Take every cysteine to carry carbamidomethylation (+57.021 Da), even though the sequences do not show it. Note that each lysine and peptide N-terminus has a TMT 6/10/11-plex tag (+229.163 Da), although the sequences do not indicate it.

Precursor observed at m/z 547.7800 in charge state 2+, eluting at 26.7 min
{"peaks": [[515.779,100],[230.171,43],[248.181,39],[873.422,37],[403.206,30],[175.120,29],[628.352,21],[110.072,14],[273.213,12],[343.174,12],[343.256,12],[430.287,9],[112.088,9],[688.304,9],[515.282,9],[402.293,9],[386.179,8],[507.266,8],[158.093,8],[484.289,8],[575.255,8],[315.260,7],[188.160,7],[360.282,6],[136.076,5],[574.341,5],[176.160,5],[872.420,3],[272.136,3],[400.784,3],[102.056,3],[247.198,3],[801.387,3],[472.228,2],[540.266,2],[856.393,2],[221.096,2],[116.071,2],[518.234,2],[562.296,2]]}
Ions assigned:
* 175.120 = y1
* 403.206 = y3
* 518.234 = y4
* 343.256 = b1
* 430.287 = b2
* 158.093 = y1-NH3
* 272.136 = y2-NH3
* 386.179 = y3-NH3
* 688.304 = y6-CH4SO
* 628.352 = b4-CH4SO
* 315.260 = a1
* 402.293 = a2
* 515.779 = prec-CH4SO++
* 112.088 = immonium R-NH3
* 230.171 = cleaved tag
Sequence: LSM(+15.99)DNNR
Chance of being right: 99%
Other possibilities: -
Chemical formula: C40[13C]4H76N13[15N]O16S; Theoretical neutral mass: 1093.5389 Da; Error: +6.0 ppm; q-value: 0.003; Precursor neutral mass: 1093.545 Da; Stretches of unproven order: none

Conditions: The digest was prepared with trypsin. Analysis was carried out on Q Exactive HF.